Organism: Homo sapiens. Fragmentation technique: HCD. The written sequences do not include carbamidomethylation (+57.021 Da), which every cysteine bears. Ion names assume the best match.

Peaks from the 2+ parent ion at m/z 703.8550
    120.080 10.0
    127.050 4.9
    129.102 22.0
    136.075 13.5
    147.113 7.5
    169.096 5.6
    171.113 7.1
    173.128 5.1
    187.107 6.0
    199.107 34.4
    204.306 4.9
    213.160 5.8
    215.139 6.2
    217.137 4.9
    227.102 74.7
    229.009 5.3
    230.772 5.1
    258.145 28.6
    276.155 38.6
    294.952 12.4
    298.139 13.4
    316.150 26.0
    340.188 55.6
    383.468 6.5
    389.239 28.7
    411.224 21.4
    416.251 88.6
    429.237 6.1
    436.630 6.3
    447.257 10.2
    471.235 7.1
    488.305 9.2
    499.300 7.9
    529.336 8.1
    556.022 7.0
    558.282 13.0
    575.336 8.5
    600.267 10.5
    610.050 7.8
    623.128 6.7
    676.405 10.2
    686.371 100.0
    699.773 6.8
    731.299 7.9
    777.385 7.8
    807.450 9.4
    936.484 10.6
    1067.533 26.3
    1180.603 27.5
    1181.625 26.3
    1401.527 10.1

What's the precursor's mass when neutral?
1405.695 Da, which is the difference m/z − 1.00728 multiplied by 2.

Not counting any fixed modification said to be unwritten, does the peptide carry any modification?
No modifications to list.

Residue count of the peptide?
Residues: 12.

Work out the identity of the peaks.
120.080 = Imm-F, 129.102 = y1-H2O, 147.113 = y1, 169.096 = PA internal, 199.107 = a2, 227.102 = b2, 340.188 = b3, 416.251 = y4, 471.235 = b4, 529.336 = y5, 600.267 = b5, 676.405 = y6, 731.299 = b6, 807.450 = y7, 936.484 = y8, 1067.533 = y9, 1180.603 = y10

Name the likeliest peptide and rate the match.
PELMEMFLPATK [99%]

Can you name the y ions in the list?
y1, y4, y5, y6, y7, y8, y9 and y10.

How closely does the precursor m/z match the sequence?
m/z (calc) = 703.8565; error = -2.2 ppm.

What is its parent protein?
AP-1 complex subunit gamma-1 (AP1G1, O43747), residues 169 to 180.